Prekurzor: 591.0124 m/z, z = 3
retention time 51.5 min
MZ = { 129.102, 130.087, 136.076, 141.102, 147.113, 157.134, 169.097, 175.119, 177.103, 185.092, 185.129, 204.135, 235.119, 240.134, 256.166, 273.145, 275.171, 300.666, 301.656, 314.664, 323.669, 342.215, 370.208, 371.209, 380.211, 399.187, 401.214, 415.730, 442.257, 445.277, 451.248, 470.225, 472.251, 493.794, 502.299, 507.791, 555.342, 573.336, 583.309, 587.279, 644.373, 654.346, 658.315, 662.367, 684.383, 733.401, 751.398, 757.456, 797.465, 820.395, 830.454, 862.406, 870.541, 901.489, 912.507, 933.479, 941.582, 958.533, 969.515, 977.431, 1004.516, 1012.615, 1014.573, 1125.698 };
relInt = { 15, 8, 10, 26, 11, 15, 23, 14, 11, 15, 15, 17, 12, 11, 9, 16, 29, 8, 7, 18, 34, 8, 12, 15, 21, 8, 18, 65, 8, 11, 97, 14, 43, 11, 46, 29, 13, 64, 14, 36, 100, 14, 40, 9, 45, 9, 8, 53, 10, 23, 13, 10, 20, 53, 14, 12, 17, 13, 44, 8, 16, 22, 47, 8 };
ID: PAAAPHTLAALLAAGGLAGK, near certain, 99%
Modified residues: none; Error: +0.1 ppm; Cleavages seen: 15 of 19; Protein: Phosphoglycerate kinase, chromosomal (cbbKC, P50319); Protein positions: 14-33; Organism: Cupriavidus necator; Neutral mass: 1770.015 Da
Ion assignments: 147.113 -> y1 | 204.135 -> y2 | 275.171 -> y3 | 445.277 -> y5 | 502.299 -> y6 | 573.336 -> y7 | 644.373 -> y8 | 757.456 -> y9 | 870.541 -> y10 | 941.582 -> y11 | 1012.615 -> y12 | 1125.698 -> y13 | 169.097 -> b2 | 240.134 -> b3 | 273.145 -> b6++ | 323.669 -> b7++ | 380.211 -> b8++ | 830.454 -> b9 | 415.730 -> b9++ | 901.489 -> b10 | 451.248 -> b10++ | 1014.573 -> b11 | 507.791 -> b11++ | 129.102 -> y1-H2O | 130.087 -> y1-NH3 | 314.664 -> b7-H2O++ | 371.209 -> b8-H2O++ | 141.102 -> a2 | 157.134 -> LA-CO internal | 185.129 -> LA internal | 235.119 -> PH internal | 256.166 -> LAA internal

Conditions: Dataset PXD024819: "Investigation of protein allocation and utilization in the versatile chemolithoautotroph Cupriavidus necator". Source organism: Cupriavidus necator H16. Sample conditions: strain: H16 (DSM 428); genome: GCA_000009285.2; material: whole cells; setting: chemostat steady state; medium: minimal medium, ammonium limitation (fructose carbon source); dilution rate: 0.20 per hour. Digestion: trypsin. Instrument used: Q Exactive HF. Fragmentation used: HCD.